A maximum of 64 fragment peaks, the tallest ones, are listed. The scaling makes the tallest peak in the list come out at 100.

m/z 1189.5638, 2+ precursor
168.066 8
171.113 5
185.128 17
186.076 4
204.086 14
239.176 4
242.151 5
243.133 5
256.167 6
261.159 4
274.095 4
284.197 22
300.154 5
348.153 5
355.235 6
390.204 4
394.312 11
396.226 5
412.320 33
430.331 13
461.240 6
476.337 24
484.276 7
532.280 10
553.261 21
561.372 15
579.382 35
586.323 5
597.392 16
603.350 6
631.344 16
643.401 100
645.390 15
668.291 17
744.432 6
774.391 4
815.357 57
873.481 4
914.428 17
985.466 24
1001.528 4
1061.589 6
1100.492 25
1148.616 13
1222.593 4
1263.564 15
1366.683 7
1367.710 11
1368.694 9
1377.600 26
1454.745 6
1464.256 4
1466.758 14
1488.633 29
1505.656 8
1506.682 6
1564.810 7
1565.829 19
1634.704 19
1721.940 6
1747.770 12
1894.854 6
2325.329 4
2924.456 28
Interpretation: ALVAEFLEQNYDAVFDNYEK, high
Error: +0.7 ppm
Backbone bonds with an ion: 15 of 19
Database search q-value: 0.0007
Labelled peaks:
mz,ion
553.261,y4
668.291,y5
815.357,y6
914.428,y7
985.466,y8
1100.492,y9
1263.564,y10
1377.600,y11
1505.656,y12
1634.704,y13
1747.770,y14
1894.854,y15
185.128,b2
284.197,b3
355.235,b4
484.276,b5
631.344,b6
744.432,b7
873.481,b8
1001.528,b9
1488.633,y12-NH3
603.350,a6
171.113,int(VA)
243.133,int(LE)
261.159,int(FL)
300.154,int(VAE)
348.153,int(AEF)
390.204,int(EFL)
461.240,int(AEFL)

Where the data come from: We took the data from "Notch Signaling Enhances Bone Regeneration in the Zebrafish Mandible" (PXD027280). The analysed material came from Danio rerio. Conditions of this sample: material: regenerating mandible tissue. Cleaved with trypsin. MS/MS acquired on Q Exactive HF. Where isotope peaks gave a fragment's charge, it was converted to its singly charged m/z.